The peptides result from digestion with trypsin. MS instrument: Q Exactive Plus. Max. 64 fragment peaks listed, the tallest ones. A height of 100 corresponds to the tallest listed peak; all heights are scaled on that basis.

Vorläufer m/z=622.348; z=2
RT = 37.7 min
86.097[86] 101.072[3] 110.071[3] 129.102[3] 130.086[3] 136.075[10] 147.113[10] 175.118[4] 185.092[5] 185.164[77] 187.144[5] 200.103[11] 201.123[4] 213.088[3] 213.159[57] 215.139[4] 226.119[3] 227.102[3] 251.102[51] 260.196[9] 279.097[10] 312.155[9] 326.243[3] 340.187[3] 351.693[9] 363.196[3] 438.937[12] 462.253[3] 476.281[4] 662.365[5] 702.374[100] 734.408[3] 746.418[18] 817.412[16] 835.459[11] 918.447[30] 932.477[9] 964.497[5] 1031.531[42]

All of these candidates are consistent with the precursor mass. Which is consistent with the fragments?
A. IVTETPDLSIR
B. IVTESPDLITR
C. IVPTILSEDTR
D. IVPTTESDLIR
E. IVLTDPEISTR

E, IVLTDPEISTR. Counting the matched b and y ions gives 3 for A, 3 for B, 3 for C, 3 for D and 9 for E.

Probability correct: 99%
Labelled peaks: y1 (175.118); y3 (363.196); y4 (476.281); y6 (702.374); y6(2+) (351.693); y8 (918.447); y9 (1031.531); b2 (213.159); b3 (326.243); a2 (185.164); internal DP-CO (185.092); internal LT-CO (187.144); internal IS (201.123); internal DP (213.088); internal LT (215.139); internal PE (227.102); internal PEI (340.187); imm(L/I) (86.097)